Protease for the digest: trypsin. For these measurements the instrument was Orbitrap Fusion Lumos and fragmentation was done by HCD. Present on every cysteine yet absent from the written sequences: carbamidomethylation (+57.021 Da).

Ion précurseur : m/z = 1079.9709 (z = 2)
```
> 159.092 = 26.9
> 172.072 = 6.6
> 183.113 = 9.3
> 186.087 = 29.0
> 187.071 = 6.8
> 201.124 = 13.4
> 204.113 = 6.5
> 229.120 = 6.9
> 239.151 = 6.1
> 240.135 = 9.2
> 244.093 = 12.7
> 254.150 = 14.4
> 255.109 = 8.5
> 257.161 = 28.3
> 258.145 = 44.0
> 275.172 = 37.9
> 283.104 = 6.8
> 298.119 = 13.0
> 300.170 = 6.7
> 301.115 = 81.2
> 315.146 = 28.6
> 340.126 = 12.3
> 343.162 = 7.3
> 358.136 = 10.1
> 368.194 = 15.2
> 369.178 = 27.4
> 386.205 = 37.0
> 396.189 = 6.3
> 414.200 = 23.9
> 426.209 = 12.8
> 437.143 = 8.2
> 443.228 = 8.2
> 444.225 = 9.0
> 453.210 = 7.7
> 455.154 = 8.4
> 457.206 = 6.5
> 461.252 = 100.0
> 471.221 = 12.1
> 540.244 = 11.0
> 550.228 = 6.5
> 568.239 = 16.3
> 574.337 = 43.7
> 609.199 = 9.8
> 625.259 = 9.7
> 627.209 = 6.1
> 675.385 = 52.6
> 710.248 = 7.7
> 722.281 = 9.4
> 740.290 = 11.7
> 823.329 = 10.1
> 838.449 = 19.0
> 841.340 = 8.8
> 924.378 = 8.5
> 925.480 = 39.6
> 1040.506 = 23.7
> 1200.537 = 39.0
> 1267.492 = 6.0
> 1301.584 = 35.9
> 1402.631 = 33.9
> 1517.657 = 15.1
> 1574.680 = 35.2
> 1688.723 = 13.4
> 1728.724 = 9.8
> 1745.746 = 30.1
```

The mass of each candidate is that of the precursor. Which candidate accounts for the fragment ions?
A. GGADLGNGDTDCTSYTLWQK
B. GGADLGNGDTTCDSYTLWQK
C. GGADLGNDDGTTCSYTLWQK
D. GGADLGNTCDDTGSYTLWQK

Best fit: B
Counting the matched b and y ions gives 16 for A, 18 for B, 13 for C and 13 for D.

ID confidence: 99%
Peak assignments:
275.172: y2
461.252: y3
574.337: y4
675.385: y5
838.449: y6
925.480: y7
1040.506: y8
1200.537: y9
1301.584: y10
1402.631: y11
1517.657: y12
1574.680: y13
1688.723: y14
1745.746: y15
186.087: b3
301.115: b4
414.200: b5
471.221: b6
257.161: y2-H2O
258.145: y2-NH3
444.225: y3-NH3
1728.724: y15-NH3
283.104: b4-H2O
396.189: b5-H2O
453.210: b6-H2O
568.239: b7-NH3
625.259: b8-NH3
740.290: b9-NH3
841.340: b10-NH3
386.205: a5
443.228: a6
172.072: int GN
187.071: int AD
201.124: int DL-CO
229.120: int DL
244.093: int GAD
300.170: int LW
315.146: int WQ
159.092: imm(W)